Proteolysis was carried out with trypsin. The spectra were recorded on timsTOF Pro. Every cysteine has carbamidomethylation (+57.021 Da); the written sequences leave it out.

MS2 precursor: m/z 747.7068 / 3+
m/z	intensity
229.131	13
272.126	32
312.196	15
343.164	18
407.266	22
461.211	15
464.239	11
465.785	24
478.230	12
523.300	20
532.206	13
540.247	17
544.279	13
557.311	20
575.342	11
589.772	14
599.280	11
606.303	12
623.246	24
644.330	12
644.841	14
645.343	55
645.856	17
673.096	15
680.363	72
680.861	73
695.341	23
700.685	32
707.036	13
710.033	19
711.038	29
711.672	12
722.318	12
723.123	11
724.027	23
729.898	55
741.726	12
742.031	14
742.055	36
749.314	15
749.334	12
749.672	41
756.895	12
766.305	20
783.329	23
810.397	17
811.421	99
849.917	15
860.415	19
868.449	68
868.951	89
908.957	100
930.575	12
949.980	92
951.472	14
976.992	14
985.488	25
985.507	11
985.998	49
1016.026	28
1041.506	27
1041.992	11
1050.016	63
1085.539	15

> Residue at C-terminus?
K = lysine.

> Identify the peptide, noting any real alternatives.
AAEAYNYVAGGEDGKGLVETVK [firm]

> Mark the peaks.
575.342  y5
930.575  y9
465.785  y9 2+
523.300  y10 2+
644.841  y13 2+
680.363  y14 2+
729.898  y15 2+
811.421  y16 2+
868.449  y17 2+
949.980  y18 2+
985.488  y19 2+
1050.016  y20 2+
1085.539  y21 2+
724.027  y21 3+
272.126  b3
343.164  b4
783.329  b7
976.992  y19-NH3 2+
1041.506  y20-NH3 2+
766.305  b7-NH3
742.031  p-NH3 3+
540.247  int YNYV
680.861  y14 2+ iso1
868.951  y17 2+ iso1
985.998  y19 2+ iso1